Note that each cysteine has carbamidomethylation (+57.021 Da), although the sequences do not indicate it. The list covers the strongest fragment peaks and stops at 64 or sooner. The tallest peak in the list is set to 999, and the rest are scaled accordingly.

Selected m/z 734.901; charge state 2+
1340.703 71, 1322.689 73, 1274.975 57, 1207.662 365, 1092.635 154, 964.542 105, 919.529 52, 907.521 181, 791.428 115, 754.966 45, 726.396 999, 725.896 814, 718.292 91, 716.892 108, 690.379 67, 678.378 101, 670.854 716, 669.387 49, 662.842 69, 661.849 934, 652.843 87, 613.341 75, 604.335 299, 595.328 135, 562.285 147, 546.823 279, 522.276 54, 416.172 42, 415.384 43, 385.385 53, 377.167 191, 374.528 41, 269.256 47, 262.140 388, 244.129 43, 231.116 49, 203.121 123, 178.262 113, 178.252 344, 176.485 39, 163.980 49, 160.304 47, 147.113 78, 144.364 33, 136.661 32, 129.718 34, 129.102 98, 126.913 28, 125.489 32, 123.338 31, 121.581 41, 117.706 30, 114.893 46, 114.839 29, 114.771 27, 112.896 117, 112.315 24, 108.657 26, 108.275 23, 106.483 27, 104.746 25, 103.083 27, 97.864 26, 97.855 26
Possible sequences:
#1 MVYRKTKGKDDK: 0.99
PTMs: none; Molecular formula: C63H109N19O19S; Monoisotopic mass: 1467.7868 Da; Intensity explained: 68%; Bonds covered: 10 of 11; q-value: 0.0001; Protein: NF-kappa-B-activating protein (NKAP, Q8N5F7); Location: 404-415
Annotation:
129.102	y1-18
147.113	y1
203.121	a2
231.116	b2
244.129	y2-18
262.140	y2
377.167	y3
546.823	b9^2
562.285	y5
595.328	b10-18^2
604.335	b10^2
652.843	b11-18^2
661.849	b11^2
669.387	y11^2
678.378	b5
690.379	y6
725.896	precursor-18^2
726.396	precursor-17^2
791.428	y7
907.521	b7
919.529	y8
964.542	b8
1092.635	b9
1207.662	b10
1322.689	b11

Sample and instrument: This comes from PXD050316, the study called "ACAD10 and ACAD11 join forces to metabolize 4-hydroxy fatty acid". The sample was sourced from Homo sapiens. Recorded for this sample: material: cell lysate affinity pull-down; extract: anti-HA pull-down. Digestion protease: Glu-C. The spectra come from Orbitrap Fusion Lumos, and fragmentation was by HCD.